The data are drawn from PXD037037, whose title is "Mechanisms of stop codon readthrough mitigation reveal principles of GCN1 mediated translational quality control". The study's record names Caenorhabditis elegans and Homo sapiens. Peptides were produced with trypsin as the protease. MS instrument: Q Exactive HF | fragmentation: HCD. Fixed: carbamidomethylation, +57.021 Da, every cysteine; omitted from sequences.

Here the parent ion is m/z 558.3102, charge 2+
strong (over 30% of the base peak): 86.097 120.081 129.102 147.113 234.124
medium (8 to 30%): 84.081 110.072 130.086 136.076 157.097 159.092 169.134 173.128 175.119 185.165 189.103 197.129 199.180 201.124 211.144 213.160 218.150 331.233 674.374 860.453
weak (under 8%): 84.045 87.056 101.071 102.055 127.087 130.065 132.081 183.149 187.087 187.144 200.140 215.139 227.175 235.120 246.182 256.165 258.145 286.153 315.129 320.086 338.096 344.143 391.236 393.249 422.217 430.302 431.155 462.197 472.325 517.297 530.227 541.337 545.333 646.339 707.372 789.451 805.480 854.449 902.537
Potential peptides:
1. GVVWEDVLAK: high, 99%
Chemical formula: C52H82N12O15; Calculated mass: 1114.6023 Da; Mass error: +3.2 ppm; Explained intensity: 54%; Cleavages seen: 8 of 9; Organism: Caenorhabditis elegans; Residues the ladder does not order: G1-V2
Fragment matches: immonium E-H2O (84.045), immonium K-NH3 (84.081), immonium L/I (86.097), immonium E (102.055), a2 (129.102), y1-NH3 (130.086), y1 (147.113), b2 (157.097), immonium W (159.092), internal-VL-CO (185.165), y2-H2O (200.140), y2-NH3 (201.124), internal-VL (213.160), y2 (218.150), b3 (256.165), internal-VW (286.153), y3 (331.233), internal-EDV (344.143), y7-NH3(2+) (422.217), y4 (430.302), internal-WED (431.155), internal-VWED (530.227), y5 (545.333), y6 (674.374), y7 (860.453)